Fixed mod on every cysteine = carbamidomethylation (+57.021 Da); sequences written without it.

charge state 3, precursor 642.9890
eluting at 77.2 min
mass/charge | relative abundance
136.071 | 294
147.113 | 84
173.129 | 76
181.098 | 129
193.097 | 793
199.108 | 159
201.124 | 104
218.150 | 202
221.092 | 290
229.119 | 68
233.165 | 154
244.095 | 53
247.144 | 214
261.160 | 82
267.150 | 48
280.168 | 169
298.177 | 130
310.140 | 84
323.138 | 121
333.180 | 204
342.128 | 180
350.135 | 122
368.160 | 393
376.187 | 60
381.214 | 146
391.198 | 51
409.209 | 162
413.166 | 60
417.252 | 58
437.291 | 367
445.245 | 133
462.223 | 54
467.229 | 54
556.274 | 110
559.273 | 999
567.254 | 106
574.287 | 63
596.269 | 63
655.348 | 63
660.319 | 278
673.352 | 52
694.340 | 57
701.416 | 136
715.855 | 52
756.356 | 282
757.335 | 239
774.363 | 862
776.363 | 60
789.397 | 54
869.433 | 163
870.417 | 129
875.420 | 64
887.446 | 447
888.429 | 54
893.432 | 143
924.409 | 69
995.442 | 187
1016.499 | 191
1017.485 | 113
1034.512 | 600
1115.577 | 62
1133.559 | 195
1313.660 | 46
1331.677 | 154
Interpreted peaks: {"147.113": "y1 +K", "218.150": "y2 +A", "333.180": "y3 +D", "462.223": "y4 +E", "559.273": "y5 +P", "660.319": "y6 +T", "774.363": "y7 +N", "887.446": "y8 +L", "1034.512": "y9 +F", "1331.677": "y12 +PTV", "221.092": "b2 +GY", "368.160": "b3 +F", "467.229": "b4 +V", "596.269": "b5 +E", "893.432": "b8 +PTV", "201.124": "y2-NH3", "756.356": "y7-H2O", "757.335": "y7-NH3", "869.433": "y8-H2O", "870.417": "y8-NH3", "1016.499": "y9-H2O", "1017.485": "y9-NH3", "1115.577": "y10-H2O", "1313.660": "y12-H2O", "776.363": "b7-H2O", "875.420": "b8-H2O", "193.097": "a2", "181.098": "internal PT-H2O", "199.108": "internal PT", "229.119": "internal VE", "233.165": "internal FL-CO", "247.144": "internal FV", "261.160": "internal FL", "280.168": "internal PTV-H2O", "298.177": "internal PTV", "342.128": "internal PED", "376.187": "internal FVE", "413.166": "internal PEDA", "445.245": "internal PTVF"}
Interpretation: GYFVEPTVFLNTPEDAK (99%)
Theoretical neutral mass: 1925.9411 Da
Precursor error: +2.1 ppm
Share of listed intensity explained: 76%
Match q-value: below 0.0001
Protein: aldehyde dehydrogenase (NAD(+)) (SMACR_03900, A0A8S8ZNS5)
Protein positions: 368-384
Protein's organism: Sordaria macrospora
Measured neutral mass: 1925.945 Da

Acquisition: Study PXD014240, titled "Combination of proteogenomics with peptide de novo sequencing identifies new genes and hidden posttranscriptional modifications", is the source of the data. Origin (species): Sordaria macrospora. The sample: strain: R19027 (wild type); genotype: wild type; genome: PRJNA391581; material: mycelium; time: 7 days; medium: BMM liquid medium; method: trypsin digestion, pH 8. The digest was prepared with trypsin.